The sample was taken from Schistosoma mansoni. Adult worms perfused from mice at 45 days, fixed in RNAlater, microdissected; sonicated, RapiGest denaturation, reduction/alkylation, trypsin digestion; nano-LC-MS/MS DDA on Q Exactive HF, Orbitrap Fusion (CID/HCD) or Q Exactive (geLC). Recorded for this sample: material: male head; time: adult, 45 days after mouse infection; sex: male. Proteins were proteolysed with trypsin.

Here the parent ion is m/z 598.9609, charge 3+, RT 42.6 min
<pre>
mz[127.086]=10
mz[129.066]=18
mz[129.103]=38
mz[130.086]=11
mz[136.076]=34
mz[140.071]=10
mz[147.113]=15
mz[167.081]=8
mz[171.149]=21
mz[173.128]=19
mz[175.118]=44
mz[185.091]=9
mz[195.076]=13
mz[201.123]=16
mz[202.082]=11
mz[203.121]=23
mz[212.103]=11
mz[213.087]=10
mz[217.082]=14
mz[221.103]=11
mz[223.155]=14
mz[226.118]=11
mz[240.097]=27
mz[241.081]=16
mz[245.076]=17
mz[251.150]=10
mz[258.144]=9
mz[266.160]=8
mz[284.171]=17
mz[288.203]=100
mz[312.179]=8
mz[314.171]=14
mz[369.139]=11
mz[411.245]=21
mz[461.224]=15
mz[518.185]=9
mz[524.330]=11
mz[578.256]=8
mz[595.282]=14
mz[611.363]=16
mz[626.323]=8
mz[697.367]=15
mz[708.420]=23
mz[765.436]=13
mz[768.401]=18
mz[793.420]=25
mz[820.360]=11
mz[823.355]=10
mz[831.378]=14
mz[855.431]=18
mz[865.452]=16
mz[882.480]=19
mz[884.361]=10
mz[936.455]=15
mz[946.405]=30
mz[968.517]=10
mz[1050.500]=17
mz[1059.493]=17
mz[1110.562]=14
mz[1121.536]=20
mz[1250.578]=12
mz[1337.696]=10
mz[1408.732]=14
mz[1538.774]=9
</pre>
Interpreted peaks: y1+ at 175.118, b2-H2O+ at 240.097, b2-NH3+ at 241.081, y2+ at 288.203, b3-H2O+ at 369.139, internal-PPRED at 595.282, y6-NH3+ at 768.401, y7-NH3+ at 865.452, y7+ at 882.480, y9+ at 1110.562, y11+ at 1337.696, y12+ at 1408.732
Possible peptides:
#1 EQEANLNNPPREDIR 90%
Mods: none
Chemical formula: C73H119N25O28
Calculated mass: 1793.8656 Da
Explained intensity: 28%
Species: Schistosoma mansoni
Measured neutral mass: 1793.861 Da
Residues whose order the peaks leave open: E1-E3, N5-L6, P9-D13
Further peaks fit a co-eluting peptide: MVLSAAGGIDHK, 2+, precursor 599.81. Ions: y1+ at 147.113, y2+ at 284.171, y6+ at 626.323, y7+ at 697.367, y9+ at 855.431, y10+ at 968.517